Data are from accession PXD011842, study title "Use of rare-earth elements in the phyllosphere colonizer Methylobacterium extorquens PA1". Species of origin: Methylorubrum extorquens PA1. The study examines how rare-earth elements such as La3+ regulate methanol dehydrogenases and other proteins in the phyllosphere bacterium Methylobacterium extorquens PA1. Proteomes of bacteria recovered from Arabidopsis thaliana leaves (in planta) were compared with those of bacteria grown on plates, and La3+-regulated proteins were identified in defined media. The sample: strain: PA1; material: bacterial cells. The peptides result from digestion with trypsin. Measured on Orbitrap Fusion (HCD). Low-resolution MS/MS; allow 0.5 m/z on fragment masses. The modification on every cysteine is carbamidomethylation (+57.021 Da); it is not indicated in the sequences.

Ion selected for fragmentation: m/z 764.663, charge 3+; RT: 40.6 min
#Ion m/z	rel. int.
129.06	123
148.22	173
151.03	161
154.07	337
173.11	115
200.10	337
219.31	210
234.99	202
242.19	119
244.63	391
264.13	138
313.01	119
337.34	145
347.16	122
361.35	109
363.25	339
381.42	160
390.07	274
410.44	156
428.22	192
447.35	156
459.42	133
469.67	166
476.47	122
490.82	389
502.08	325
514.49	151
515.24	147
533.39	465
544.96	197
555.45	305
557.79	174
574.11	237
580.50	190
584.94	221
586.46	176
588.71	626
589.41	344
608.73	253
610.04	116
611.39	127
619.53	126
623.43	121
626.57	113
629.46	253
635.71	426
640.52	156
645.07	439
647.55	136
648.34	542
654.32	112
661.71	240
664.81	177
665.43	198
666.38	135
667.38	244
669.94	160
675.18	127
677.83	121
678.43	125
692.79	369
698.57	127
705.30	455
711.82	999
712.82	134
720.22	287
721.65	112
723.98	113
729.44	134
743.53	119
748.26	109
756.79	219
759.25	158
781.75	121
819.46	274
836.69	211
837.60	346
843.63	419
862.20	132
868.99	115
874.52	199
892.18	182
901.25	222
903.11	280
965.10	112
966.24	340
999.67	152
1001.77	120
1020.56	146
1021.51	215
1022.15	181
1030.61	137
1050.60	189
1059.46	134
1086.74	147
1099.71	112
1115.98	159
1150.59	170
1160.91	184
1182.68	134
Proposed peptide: SM[Oxidation]QEYKDTGGVDEGMDGISTR, probability 80%; alternatively SMQEYKDTGGVDEGM[Oxidation]DGISTR, probability 15%
Protein's organism: Methylorubrum extorquens
Peak identities (first sequence):
b2 234.99
y3 or b3 363.25
y4 476.47
y5 533.39
y13²⁺ 647.55
y6 648.34
y16²⁺ or y8-NH3 819.46
y17²⁺ 901.25
b20²⁺ 1059.46